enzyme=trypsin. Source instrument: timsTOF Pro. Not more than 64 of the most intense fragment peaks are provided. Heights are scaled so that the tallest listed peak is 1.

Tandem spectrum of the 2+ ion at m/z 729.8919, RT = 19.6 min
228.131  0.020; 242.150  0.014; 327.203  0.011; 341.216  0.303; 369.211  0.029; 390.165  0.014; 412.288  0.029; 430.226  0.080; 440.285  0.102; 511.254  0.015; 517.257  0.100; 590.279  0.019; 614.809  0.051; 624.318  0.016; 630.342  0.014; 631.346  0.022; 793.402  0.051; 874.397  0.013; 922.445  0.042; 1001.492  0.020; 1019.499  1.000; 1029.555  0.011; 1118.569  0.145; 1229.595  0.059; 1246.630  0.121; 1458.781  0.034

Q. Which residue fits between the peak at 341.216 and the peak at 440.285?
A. The residue matching the gap of 99.069 is valine (V), residue mass 99.068.

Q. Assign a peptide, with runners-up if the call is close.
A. VIQVPEYLSPGEK - near certain

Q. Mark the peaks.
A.
m/z 228.131: QV internal
m/z 242.150: IQ internal
m/z 341.216: b3+
m/z 390.165: PEY internal
m/z 412.288: a4+
m/z 430.226: y4+
m/z 440.285: b4+
m/z 517.257: y5+
m/z 590.279: PEYLS internal
m/z 614.809: y11-H2O++
m/z 630.342: y6+
m/z 793.402: y7+
m/z 922.445: y8+
m/z 1001.492: y9-H2O+
m/z 1019.499: y9+
m/z 1029.555: b9+
m/z 1118.569: y10+
m/z 1229.595: y11-NH3+
m/z 1246.630: y11+
m/z 1458.781: precursor+

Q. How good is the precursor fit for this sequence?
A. The mass error is -5.0 ppm, as the calculated m/z is 729.8956.

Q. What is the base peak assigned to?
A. The peak at m/z 1019.499 belongs to y9+, i.e. the last 9 residues (PEYLSPGEK), charge 1+.

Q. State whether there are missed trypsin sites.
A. Zero missed sites.

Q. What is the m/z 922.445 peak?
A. The peak at m/z 922.445 is assigned to y8+, which represents the last 8 residues (EYLSPGEK), charge 1+.